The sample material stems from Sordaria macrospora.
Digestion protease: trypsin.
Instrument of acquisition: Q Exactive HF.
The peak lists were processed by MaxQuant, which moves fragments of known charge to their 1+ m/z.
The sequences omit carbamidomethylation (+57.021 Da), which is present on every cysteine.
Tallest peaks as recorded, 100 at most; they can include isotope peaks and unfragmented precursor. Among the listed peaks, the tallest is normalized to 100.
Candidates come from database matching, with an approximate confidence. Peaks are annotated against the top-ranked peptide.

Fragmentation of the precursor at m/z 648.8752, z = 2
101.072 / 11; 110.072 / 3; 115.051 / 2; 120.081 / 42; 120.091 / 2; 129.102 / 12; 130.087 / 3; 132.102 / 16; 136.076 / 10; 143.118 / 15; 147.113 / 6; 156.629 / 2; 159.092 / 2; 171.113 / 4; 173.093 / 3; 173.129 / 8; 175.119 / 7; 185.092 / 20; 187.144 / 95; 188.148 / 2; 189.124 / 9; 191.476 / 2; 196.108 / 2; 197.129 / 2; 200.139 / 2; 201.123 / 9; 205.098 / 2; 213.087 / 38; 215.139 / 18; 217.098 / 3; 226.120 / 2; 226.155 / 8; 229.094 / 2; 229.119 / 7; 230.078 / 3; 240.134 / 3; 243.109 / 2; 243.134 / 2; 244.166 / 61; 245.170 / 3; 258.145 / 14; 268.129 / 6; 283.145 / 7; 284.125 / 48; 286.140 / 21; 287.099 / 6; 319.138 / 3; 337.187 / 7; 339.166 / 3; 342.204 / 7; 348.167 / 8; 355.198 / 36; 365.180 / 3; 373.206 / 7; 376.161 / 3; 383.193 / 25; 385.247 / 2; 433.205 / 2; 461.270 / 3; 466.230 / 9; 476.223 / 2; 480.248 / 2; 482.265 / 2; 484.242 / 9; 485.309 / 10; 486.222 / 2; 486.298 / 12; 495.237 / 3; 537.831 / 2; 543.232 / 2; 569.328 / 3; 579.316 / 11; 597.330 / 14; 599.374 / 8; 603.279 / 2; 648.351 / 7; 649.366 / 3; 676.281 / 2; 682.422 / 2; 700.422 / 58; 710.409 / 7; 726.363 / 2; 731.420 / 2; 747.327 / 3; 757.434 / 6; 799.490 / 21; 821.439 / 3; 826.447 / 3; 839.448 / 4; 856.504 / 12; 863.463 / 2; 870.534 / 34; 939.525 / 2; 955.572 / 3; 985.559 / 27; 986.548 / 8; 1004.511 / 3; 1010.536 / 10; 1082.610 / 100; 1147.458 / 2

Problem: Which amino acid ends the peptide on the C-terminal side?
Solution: Lysine, symbol K.

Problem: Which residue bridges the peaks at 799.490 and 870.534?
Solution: The spacing of 71.044 matches alanine (A), whose residue mass is 71.037.

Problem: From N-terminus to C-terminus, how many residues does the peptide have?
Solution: The peptide has 12 residues.

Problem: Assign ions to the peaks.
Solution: 147.113 = y1 | 244.166 = y2 | 373.206 = y3 | 486.298 = y4 | 599.374 = y5 | 700.422 = y6 | 799.490 = y7 | 870.534 = y8 | 985.559 = y9 | 1082.610 = y10 | 215.139 = b2 | 597.330 = b6 | 129.102 = y1-H2O | 130.087 = y1-NH3 | 226.155 = y2-H2O | 355.198 = y3-H2O | 682.422 = y6-H2O | 342.204 = y6-NH3 2+ | 197.129 = b2-H2O | 480.248 = b5-H2O | 579.316 = b6-H2O | 187.144 = a2 | 569.328 = a6 | 143.118 = int AV-CO | 171.113 = int AV | 173.129 = int VT-CO | 185.092 = int PD-CO | 201.123 = int VT | 213.087 = int PD | 243.134 = int IE | 284.125 = int PDA | 286.140 = int DAV | 383.193 = int PDAV | 385.247 = int AVTI | 484.242 = int PDAVT | 188.148 = a2 13C | 245.170 = y2 13C

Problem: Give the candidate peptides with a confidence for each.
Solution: TLPDAVTIIEPK
Probability: 99%

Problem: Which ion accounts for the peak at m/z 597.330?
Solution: mz=597.330; ion=b6; description=the first 6 residues (TLPDAV), charge 1+

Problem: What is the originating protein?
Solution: 40S ribosomal protein S3 (SMACR_01921, A0A8S8ZF38), residues 206 to 217.

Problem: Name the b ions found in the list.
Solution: b2 and b6.

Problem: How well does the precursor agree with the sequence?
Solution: The deviation from the calculated m/z of 648.8741 is +1.7 ppm.